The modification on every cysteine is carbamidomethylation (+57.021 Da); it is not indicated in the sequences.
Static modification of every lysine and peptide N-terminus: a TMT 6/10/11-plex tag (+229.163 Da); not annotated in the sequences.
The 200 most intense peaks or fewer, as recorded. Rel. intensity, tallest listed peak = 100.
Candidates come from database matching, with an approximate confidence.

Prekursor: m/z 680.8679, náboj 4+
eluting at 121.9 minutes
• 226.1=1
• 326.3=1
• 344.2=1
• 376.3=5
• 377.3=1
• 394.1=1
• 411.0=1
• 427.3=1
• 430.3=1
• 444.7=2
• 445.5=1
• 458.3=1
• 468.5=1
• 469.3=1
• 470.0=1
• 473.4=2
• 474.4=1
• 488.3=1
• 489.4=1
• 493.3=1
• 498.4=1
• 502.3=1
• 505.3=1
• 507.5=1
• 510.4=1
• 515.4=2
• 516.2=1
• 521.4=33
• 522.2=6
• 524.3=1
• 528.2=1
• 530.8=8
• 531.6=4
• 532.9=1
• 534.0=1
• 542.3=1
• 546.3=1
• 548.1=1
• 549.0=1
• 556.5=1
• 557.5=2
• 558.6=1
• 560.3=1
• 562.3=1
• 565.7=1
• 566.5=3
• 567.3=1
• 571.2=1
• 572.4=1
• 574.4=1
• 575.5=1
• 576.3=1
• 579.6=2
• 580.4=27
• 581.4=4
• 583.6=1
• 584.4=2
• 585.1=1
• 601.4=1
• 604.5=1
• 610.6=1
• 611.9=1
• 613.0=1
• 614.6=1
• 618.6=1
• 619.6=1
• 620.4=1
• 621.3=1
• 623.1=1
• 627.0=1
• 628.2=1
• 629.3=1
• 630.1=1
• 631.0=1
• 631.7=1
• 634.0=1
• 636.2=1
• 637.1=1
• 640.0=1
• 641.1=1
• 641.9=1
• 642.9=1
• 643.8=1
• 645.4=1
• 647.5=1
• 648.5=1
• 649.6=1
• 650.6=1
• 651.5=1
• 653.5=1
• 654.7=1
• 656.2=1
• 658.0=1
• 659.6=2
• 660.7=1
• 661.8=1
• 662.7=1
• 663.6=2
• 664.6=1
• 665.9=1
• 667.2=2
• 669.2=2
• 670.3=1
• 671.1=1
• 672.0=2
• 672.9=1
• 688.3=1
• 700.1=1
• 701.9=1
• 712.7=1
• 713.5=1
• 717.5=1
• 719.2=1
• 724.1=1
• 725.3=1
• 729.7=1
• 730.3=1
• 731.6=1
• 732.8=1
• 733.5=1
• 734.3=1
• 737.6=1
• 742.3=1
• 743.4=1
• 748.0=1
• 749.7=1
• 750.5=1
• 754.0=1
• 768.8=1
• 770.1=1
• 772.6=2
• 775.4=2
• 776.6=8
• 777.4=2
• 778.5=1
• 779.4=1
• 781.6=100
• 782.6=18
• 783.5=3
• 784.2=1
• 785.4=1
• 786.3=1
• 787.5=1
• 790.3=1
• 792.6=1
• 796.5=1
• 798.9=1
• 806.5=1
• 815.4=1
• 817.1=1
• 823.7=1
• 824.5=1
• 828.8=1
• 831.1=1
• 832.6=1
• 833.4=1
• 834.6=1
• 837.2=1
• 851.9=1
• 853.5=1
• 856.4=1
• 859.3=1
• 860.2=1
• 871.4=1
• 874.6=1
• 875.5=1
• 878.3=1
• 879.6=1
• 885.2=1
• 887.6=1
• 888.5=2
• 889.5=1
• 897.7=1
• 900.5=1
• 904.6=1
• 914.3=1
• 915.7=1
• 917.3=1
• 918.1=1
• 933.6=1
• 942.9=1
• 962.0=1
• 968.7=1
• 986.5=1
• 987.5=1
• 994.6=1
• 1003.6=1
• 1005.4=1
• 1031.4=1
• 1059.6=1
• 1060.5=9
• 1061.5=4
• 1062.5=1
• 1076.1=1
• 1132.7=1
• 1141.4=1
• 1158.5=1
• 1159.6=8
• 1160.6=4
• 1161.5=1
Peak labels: y1 376.3; y10^2 781.6; y10^3 521.4; b5 775.4; b8 1060.5; b8^2 530.8; b9 1159.6; b9^2 580.4; y10-H2O^2 772.6; y1 M+1 377.3; b8 M+1 1061.5; b9 M+1 1160.6
Top hit: SLDDDLDGVPLDATEDSKK
Confidence: very likely
Runners-up: nothing close
PTMs: only the fixed ones | Error: +1.9 ppm | Intensity explained: 56% | Cleavages seen: 4 of 18 | From protein: U2 snRNP-associated SURP motif-containing protein (U2SURP, O15042) | Protein's organism: Homo sapiens | Observed mass: 2719.442 Da

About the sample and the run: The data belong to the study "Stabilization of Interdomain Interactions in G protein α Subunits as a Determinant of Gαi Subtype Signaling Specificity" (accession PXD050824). The sample is from Homo sapiens. For digestion, trypsin was used. Instrument used: Orbitrap Fusion. Fragmentation used: CID. Fragments were measured at unit resolution, so match them within 0.5 m/z.